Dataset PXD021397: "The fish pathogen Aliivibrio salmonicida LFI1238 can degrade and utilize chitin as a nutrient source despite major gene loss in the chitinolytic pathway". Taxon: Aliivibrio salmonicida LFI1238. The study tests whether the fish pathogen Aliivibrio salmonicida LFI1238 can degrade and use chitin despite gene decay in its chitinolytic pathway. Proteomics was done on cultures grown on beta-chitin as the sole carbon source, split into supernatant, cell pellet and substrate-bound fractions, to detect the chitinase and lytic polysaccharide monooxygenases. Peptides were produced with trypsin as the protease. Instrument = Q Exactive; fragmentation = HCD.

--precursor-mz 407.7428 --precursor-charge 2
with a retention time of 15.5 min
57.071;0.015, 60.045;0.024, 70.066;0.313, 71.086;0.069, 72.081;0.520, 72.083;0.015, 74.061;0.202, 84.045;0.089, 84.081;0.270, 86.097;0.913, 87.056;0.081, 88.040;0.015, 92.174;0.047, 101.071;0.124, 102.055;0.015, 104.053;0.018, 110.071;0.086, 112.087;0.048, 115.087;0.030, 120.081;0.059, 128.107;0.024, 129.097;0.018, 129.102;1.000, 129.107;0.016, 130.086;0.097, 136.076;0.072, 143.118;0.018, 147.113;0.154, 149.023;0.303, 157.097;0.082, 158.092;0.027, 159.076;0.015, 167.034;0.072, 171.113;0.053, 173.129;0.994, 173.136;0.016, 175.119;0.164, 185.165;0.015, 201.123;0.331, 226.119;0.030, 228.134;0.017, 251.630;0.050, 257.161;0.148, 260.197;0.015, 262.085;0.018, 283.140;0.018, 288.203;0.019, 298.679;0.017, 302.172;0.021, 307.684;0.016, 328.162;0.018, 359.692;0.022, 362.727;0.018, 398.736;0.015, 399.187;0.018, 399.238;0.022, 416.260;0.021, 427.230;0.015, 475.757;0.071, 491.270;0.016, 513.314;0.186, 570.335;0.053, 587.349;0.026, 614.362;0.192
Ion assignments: 70.07 = imm. P; 72.08 = imm. V; 74.06 = a1; 84.05 = imm. Q-NH3; 86.10 = imm. L/I; 101.07 = imm. Q; 112.09 = imm. R-NH3; 158.09 = y1-NH3; 173.13 = a2; 175.12 = y1; 201.12 = b2; 226.12 = internal PQ; 257.16 = y4(2+); 288.20 = y2; 298.68 = y5-H2O(2+); 302.17 = b3; 307.68 = y5(2+); 398.74 = p-H2O(2+); 399.24 = y3-NH3; 416.26 = y3; 513.31 = y4; 614.36 = y5
Match: TVTPQLR, 99%
Calculated monoisotopic mass: 813.4709 Da | Explained intensity: 59% | Organism: Aliivibrio salmonicida | Order not shown by the fragments: T1-V2